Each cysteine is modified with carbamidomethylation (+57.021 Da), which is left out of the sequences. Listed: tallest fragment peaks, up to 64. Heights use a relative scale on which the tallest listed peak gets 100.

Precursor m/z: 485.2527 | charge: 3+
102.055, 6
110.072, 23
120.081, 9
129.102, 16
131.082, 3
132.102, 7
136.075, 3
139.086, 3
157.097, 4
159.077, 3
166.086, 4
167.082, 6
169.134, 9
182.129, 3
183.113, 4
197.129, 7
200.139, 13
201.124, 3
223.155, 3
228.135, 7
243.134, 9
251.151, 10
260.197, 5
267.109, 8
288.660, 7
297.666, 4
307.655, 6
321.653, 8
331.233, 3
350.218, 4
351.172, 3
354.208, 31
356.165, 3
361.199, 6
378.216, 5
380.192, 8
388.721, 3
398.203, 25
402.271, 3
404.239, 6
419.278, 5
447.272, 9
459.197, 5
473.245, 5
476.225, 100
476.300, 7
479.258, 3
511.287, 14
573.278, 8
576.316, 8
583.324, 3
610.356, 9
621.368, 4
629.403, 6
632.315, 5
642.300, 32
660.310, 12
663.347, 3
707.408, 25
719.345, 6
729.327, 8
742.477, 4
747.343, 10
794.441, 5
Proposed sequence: RGFDPSSPVLHEL (confident)
PTMs: none
Chemical formula: C65H100N18O20
Theoretical neutral mass: 1452.7361 Da
Precursor error: +0.1 ppm
Share of listed intensity explained: 74%
Organism: Homo sapiens
Precursor neutral mass: 1452.736 Da
Termini: one end was not made by the enzyme
Residues the ladder does not order: R1-F3, H11-E12
Matched peaks:
102.055, 6 immonium E
110.072, 23 immonium H
120.081, 9 immonium F
129.102, 16 unknown
131.082, 3 unknown
132.102, 7 y1
136.075, 3 unknown
139.086, 3 unknown
157.097, 4 unknown
159.077, 3 unknown
166.086, 4 unknown
167.082, 6 unknown
169.134, 9 internal PV-CO
182.129, 3 unknown
183.113, 4 unknown
197.129, 7 internal PV
200.139, 13 unknown
201.124, 3 unknown
223.155, 3 internal LH-CO
228.135, 7 unknown
243.134, 9 y2-H2O
251.151, 10 internal LH
260.197, 5 unknown
267.109, 8 internal HE
288.660, 7 unknown
297.666, 4 unknown
307.655, 6 unknown
321.653, 8 b6-H2O++
331.233, 3 unknown
350.218, 4 internal VLH
351.172, 3 unknown
354.208, 31 y6++
356.165, 3 unknown
361.199, 6 b3
378.216, 5 unknown
380.192, 8 y3-H2O
388.721, 3 y7-H2O++
398.203, 25 y3
402.271, 3 unknown
404.239, 6 unknown
419.278, 5 unknown
447.272, 9 internal PVLH
459.197, 5 b4-NH3
473.245, 5 unknown
476.225, 100 b4
476.300, 7 unknown
479.258, 3 internal VLHE
511.287, 14 y4
573.278, 8 b5
576.316, 8 internal PVLHE
583.324, 3 unknown
610.356, 9 y5
621.368, 4 unknown
629.403, 6 unknown
632.315, 5 a6
642.300, 32 b6-H2O
660.310, 12 b6
663.347, 3 unknown
707.408, 25 y6
719.345, 6 a7
729.327, 8 b7-H2O
742.477, 4 unknown
747.343, 10 b7
794.441, 5 y7

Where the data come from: Sample from Homo sapiens. Sample details: material: prefrontal cortex, sarkosyl-insoluble filament extract; clinical group: FTLD-TDP type C; extract: sarkosyl-insoluble, chymotrypsin digest; fraction: 3. Cleavage enzyme: chymotrypsin. Mass spectrometer: Q Exactive Plus. Fragmentation method: HCD.